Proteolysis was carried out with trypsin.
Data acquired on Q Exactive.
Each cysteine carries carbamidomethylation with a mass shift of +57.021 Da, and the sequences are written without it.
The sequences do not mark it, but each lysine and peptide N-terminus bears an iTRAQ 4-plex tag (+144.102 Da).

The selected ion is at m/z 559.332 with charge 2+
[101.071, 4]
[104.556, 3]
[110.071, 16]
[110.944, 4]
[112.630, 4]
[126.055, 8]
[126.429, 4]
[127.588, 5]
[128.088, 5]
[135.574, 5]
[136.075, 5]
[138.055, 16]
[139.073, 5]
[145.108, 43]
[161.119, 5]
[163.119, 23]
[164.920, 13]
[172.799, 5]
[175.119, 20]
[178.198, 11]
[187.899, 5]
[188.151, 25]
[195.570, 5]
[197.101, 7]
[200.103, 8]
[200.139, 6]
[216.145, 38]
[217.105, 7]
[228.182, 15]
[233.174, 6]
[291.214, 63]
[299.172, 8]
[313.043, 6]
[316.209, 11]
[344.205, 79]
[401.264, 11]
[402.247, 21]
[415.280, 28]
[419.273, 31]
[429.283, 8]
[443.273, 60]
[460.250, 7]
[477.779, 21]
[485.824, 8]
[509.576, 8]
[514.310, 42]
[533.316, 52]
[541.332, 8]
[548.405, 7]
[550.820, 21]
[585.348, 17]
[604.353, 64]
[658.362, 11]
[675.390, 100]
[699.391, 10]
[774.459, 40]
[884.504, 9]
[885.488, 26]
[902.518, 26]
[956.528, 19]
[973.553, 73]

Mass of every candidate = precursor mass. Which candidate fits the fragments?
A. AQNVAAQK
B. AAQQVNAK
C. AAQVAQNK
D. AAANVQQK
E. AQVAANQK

Answer: E (AQVAANQK).

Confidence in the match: 0.99
Interpreted peaks:
imm. Q	101.071
intact tag	145.108
a_1	188.151
b_1	216.145
y_1	291.214
internal QVA	299.172
a_2	316.209
b_2	344.205
y_2-18	401.264
y_2-17	402.247
a_3	415.280
y_2	419.273
b_3	443.273
b_4	514.310
y_3	533.316
precursor-17^2+	550.820
b_5	585.348
y_4	604.353
y_5-17	658.362
y_5	675.390
b_6	699.391
y_6	774.459
y_7-17	885.488
y_7	902.518